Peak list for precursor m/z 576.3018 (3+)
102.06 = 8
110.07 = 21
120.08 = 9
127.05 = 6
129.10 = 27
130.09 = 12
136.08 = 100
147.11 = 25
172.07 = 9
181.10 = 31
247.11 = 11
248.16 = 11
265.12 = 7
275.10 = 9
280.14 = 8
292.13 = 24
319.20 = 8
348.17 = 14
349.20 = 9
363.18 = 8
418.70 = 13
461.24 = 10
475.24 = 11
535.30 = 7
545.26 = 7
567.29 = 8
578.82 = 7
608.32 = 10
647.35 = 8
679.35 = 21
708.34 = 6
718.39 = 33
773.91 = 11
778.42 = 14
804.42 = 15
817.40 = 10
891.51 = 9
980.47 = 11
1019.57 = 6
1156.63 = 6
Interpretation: YQAAHHQLVASAMATK 99%
PTMs: none
Monoisotopic mass: 1725.8621 Da
Intensity explained: 69%
Bond coverage: 11 of 15
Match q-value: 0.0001
From protein: 6-phospho-beta-glucosidase (RAK27_03110, A0AAW9K2G9)
Species: Carnobacterium maltaromaticum
Precursor neutral mass: 1725.884 Da
Order not shown by the fragments: Y1-Q2, S11-M13
Peak annotations:
Imm-Y	136.08
y14²⁺	718.39
y1-H2O	129.10
y1	147.11
b2	292.13
y7	679.35
Imm-H	110.07
y8	778.42
b7²⁺	418.70
y1-NH3	130.09
y2	248.16
y15-NH3²⁺	773.91
b8²⁺	475.24
y6	608.32
y9	891.51
b2-NH3	275.10
y12²⁺	647.35
int. AAH	280.14
y3	319.20
y11²⁺	578.82
y10	1019.57
b6	708.34
y11	1156.63

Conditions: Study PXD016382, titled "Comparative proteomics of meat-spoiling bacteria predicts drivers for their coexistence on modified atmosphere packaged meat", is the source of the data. Conditions of this sample: material: bacterial cells; medium: meat simulation medium; time: exponential growth phase. The protein sample was treated with trypsin for digestion. Fragmentation: HCD; instrument: Q Exactive HF-X.